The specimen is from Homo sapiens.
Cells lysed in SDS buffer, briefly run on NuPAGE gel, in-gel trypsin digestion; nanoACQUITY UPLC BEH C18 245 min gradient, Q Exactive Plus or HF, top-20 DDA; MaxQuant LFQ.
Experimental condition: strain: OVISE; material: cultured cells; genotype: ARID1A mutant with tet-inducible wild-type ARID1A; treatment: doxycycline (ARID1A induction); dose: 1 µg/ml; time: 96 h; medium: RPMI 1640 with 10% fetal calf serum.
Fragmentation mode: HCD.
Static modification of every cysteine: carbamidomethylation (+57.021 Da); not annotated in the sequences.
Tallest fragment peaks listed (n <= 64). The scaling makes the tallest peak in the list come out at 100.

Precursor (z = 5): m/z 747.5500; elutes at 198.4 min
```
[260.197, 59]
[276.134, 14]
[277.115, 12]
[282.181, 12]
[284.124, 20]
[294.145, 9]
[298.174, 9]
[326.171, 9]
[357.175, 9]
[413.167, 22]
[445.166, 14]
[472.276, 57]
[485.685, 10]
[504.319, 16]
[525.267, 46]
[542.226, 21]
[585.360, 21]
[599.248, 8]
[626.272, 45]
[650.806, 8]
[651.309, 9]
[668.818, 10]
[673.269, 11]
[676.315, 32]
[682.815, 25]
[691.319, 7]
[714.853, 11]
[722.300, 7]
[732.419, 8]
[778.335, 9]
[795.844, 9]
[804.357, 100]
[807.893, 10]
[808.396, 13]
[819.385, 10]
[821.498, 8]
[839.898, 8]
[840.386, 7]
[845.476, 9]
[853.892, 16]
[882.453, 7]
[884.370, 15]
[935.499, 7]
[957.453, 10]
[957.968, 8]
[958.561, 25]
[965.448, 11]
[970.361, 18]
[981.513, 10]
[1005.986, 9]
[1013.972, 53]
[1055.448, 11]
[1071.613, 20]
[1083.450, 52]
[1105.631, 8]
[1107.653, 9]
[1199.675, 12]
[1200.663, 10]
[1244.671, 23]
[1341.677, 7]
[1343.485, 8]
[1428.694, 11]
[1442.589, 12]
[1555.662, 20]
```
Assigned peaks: 260.20: y2, 472.28: y4, 585.36: y5, 821.50: y7, 981.51: y8, 1341.68: y11, 1428.69: y12, 714.85: y12²⁺, 807.89: y13²⁺, 965.45: y16²⁺, 1013.97: y17²⁺, 676.32: y17³⁺, 445.17: b3, 673.27: b5, 970.36: b7, 485.69: b7²⁺, 1083.45: b8, 542.23: b8²⁺, 626.27: b10²⁺, 682.82: b11²⁺, 804.36: b13²⁺, 853.89: b14²⁺, 795.84: b13-NH3²⁺, 1055.45: a8, 282.18: internal LPA, 284.12: internal PGE, 326.17: internal LPD, 357.18: internal LQD, 413.17: internal PGEE, 525.27: internal PALQD, 599.25: internal PGEEW, 808.40: y13²⁺ isotope
Suggested sequence: CFHLDCHLPALQDVPGEEWSCSLCHVLPDLK picked at isotope +1
How sure: 0.90
Modified residues: only the fixed ones
Molecular formula: C163H246N44O49S4
Share of listed intensity explained: 68%
Bond coverage: 17 of 30
Observed mass: 3732.714 Da (M+1 peak)